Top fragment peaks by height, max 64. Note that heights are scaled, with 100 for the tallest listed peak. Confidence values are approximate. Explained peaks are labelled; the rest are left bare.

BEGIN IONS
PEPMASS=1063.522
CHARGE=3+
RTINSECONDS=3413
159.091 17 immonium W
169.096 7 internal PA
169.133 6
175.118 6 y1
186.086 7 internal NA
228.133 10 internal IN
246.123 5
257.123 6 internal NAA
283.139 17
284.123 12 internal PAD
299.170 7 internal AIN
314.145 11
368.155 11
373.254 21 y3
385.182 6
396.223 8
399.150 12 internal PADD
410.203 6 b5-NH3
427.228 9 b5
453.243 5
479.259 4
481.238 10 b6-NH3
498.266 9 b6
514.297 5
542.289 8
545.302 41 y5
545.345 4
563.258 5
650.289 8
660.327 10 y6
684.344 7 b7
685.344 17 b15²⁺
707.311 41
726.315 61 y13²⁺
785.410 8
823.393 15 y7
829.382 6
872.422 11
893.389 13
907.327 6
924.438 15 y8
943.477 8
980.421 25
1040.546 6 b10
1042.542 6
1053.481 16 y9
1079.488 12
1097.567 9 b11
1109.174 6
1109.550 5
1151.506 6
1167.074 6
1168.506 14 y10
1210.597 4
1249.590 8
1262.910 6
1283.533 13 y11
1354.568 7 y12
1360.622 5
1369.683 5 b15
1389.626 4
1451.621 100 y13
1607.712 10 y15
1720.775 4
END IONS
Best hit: GAINAAWDKLGGSAGVLGVPADDETYDGDVVR
Match confidence: 0.99
Competing matches: n/a
Elemental formula: C138H214N38O49 | Intensity explained: 62% | Backbone bonds with an ion: 18 of 31 | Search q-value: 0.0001 | Source protein: LGFP repeat protein (MSMEG_2739, A0QVY4) | Residues: 153-184 | Observed mass: 3187.544 Da | Order taken from the database: G1-A5, D8-L10, G12-G15, V16-L17, G18-V19, G28-D29

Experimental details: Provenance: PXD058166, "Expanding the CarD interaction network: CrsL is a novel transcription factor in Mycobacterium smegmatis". Taxon: Mycolicibacterium smegmatis. Recorded for this sample: material: cells; genotype: ApeB-FLAG; treatment: anhydrotetracycline induction; dose: 10 ng/mL anhydrotetracycline; time: stationary phase (24 h); medium: Middlebrook 7H9 with 0.2% glycerol and 0.05% Tween 80; extract: anti-FLAG immunoprecipitation eluate. The digest was prepared with trypsin. Fragmentation: HCD; instrument: Orbitrap Fusion Lumos.